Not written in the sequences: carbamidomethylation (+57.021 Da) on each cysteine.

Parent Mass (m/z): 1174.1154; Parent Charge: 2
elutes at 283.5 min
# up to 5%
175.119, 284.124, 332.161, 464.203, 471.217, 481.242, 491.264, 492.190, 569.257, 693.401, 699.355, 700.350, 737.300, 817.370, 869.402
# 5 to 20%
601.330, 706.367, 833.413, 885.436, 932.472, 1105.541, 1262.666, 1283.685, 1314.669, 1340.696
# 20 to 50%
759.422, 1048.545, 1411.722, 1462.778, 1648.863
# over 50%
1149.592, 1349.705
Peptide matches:
1) DSVLDGLNAISITPTW(+31.99)TLSGVR, 0.35
Observed mass: 2346.216 Da
Explained peaks:
175.119: y1
1048.545: y9
1149.592: y10
1262.666: y11
1349.705: y12
1462.778: y13
700.350: b7
885.436: b9
833.413: y7-NH3
284.124: b3-H2O
569.257: b6-H2O

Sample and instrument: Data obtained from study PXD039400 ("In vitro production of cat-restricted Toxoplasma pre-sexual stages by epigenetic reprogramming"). Species listed for the study: Homo sapiens and Toxoplasma gondii RH. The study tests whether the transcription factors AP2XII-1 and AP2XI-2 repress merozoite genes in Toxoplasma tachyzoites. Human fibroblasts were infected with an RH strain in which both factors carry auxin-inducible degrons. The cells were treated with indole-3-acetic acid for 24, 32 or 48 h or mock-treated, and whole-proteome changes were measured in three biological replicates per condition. Experimental condition: strain: RH AP2XII-1 mAID / AP2XI-2 mAID; material: infected human foreskin fibroblast cells; genotype: AP2XII-1 and AP2XI-2 conditional double knockdown (auxin-inducible degron); treatment: indole-3-acetic acid (AP2 depletion); time: 48 h; medium: DMEM with 10% fetal bovine serum. Digestion was done with trypsin. For these measurements the instrument was Q Exactive HF.